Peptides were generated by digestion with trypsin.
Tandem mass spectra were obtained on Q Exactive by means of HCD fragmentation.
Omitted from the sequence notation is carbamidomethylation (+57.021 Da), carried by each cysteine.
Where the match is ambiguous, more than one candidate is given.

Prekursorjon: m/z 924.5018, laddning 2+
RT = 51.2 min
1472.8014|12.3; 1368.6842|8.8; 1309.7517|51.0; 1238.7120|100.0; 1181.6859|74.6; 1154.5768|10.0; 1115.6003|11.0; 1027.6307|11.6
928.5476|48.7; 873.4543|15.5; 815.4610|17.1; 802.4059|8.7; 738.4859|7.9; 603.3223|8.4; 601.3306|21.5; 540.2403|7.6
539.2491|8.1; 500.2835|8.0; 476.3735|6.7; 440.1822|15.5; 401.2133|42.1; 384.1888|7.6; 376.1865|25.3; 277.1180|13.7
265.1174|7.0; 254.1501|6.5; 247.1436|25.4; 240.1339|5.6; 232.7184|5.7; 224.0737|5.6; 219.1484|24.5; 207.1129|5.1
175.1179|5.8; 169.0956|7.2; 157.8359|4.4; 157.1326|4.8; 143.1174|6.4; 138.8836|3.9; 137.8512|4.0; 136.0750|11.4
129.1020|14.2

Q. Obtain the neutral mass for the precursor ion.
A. Using (m/z − 1.00728) × 2, the mass is 1846.989 Da.

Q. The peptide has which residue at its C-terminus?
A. Arginine, R.

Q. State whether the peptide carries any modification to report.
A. The answer is no.

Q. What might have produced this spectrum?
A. VFEYAGPGVLTLTVPER (0.99)

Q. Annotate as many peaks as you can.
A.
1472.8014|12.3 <y14+>; 1368.6842|8.8 <unknown>; 1309.7517|51.0 <y13+>; 1238.7120|100.0 <y12+>; 1181.6859|74.6 <y11+>; 1154.5768|10.0 <unknown>; 1115.6003|11.0 <unknown>; 1027.6307|11.6 <unknown>
928.5476|48.7 <y8+>; 873.4543|15.5 <unknown>; 815.4610|17.1 <y7+>; 802.4059|8.7 <unknown>; 738.4859|7.9 <unknown>; 603.3223|8.4 <unknown>; 601.3306|21.5 <y5+>; 540.2403|7.6 <unknown>
539.2491|8.1 <b4+>; 500.2835|8.0 <y4+>; 476.3735|6.7 <unknown>; 440.1822|15.5 <internal FEY>; 401.2133|42.1 <y3+>; 384.1888|7.6 <y3-NH3+>; 376.1865|25.3 <b3+>; 277.1180|13.7 <internal FE>
265.1174|7.0 <unknown>; 254.1501|6.5 <internal PGV>; 247.1436|25.4 <b2+>; 240.1339|5.6 <unknown>; 232.7184|5.7 <unknown>; 224.0737|5.6 <unknown>; 219.1484|24.5 <a2+>; 207.1129|5.1 <unknown>
175.1179|5.8 <y1+>; 169.0956|7.2 <unknown>; 157.8359|4.4 <unknown>; 157.1326|4.8 <unknown>; 143.1174|6.4 <unknown>; 138.8836|3.9 <unknown>; 137.8512|4.0 <unknown>; 136.0750|11.4 <imm Y>
129.1020|14.2 <unknown>

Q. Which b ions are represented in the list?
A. b2, b3 and b4.

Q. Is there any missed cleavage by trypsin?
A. None present.